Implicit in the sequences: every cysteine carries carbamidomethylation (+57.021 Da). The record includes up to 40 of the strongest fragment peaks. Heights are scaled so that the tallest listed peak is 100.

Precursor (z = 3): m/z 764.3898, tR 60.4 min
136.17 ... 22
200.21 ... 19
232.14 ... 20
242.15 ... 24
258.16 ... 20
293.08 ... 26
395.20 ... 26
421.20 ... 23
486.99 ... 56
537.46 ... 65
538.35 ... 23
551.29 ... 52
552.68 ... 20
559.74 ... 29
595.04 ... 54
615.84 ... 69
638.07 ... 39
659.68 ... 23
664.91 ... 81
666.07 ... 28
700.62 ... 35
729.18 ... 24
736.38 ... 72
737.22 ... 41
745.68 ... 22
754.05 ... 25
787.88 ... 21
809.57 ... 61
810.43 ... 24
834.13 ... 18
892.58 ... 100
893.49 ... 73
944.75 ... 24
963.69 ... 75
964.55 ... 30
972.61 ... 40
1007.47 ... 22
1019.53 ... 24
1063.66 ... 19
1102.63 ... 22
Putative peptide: ARPQVEGAYEQVAGVAQAAYGR
P(correct): 99%
Other contenders: none in contention
PTMs: none
Formula: C99H155N31O32
Monoisotopic mass: 2290.1454 Da
Mass error: +0.9 ppm
Explained intensity: 64%
Cleavages seen: 11 of 21
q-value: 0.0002
Order not shown by the fragments: A1-V5, E6-A8, Q11-V12, A16-Q17, G21-R22
Ion assignments: 232.14 is y2+, 395.20 is y3+, 537.46 is y5+, 736.38 is y7+, 892.58 is y9+, 963.69 is y10+, 552.68 is b5+, 809.57 is b8+, 972.61 is b9+, 486.99 is b9++, 551.29 is b10++, 664.91 is b12++, 700.62 is b13++, 729.18 is b14++, 200.21 is a2+, 136.17 is Imm-Y, 538.35 is y5+ M+1, 737.22 is y7+ M+1, 810.43 is b8+ M+1, 893.49 is y9+ M+1, 964.55 is y10+ M+1

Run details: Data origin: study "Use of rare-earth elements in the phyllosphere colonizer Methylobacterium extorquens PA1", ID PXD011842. Species: Methylorubrum extorquens PA1. Sample conditions: strain: PA1; material: bacterial cells. The enzyme used for digestion was trypsin. MS/MS on Orbitrap Fusion, fragmentation by HCD. Fragment m/z values are accurate only to about 0.5.